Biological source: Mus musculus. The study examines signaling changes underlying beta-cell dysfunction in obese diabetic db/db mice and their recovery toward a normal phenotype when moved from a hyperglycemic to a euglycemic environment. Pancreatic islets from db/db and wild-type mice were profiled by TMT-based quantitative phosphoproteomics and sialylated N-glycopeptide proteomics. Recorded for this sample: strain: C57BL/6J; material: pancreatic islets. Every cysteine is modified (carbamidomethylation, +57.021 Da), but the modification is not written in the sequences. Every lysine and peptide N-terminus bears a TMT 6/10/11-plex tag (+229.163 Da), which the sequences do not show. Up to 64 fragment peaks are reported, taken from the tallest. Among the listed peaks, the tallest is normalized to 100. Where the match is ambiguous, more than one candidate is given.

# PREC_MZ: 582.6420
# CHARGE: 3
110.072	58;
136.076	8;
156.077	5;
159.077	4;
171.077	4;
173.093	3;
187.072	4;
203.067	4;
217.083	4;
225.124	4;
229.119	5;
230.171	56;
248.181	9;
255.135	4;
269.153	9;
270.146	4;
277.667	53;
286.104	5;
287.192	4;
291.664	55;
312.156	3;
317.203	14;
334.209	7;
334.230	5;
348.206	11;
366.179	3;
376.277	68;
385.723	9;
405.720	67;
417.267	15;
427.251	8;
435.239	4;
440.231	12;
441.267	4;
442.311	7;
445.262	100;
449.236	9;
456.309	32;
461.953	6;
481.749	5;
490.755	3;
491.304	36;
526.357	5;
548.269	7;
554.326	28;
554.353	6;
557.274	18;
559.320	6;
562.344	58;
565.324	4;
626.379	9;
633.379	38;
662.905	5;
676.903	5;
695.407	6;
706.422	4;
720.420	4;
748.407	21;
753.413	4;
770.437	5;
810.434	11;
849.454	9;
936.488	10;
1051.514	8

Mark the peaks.
376.277 [y1 +K], 491.304 [y2 +D], 562.344 [y3 +A], 633.379 [y4 +A], 748.407 [y5 +D], 849.454 [y6 +T], 936.488 [y7 +S], 1051.514 [y8 +N(deam)], 317.203 [b1 +S], 445.262 [b2 +Q], 291.664 [b3^2 +H], 695.407 [b4 +L], 348.206 [b4^2], 810.434 [b5 +N(deam)], 405.720 [b5^2], 449.236 [b6^2 +S], 557.274 [b8^2 +TD], 427.251 [b2-H2O], 440.231 [b6-H2O^2], 490.755 [b7-H2O^2], 548.269 [b8-H2O^2], 417.267 [a2], 554.326 [a3], 159.077 [int. DA-CO], 187.072 [int. DA], 203.067 [int. N(deam)S], 217.083 [int. TD], 229.119 [int. LN(deam)], 366.179 [int. HLN(deam)], 110.072 [immonium H], 230.171 [tag ion]

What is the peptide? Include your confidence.
SQHLN(deam)STDAADK 99%

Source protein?
GDP-fucose protein O-fucosyltransferase 2 (Pofut2, Q8VHI3), residues 255 to 266.

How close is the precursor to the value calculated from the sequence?
Calculated m/z 582.6405 implies an error of +2.5 ppm.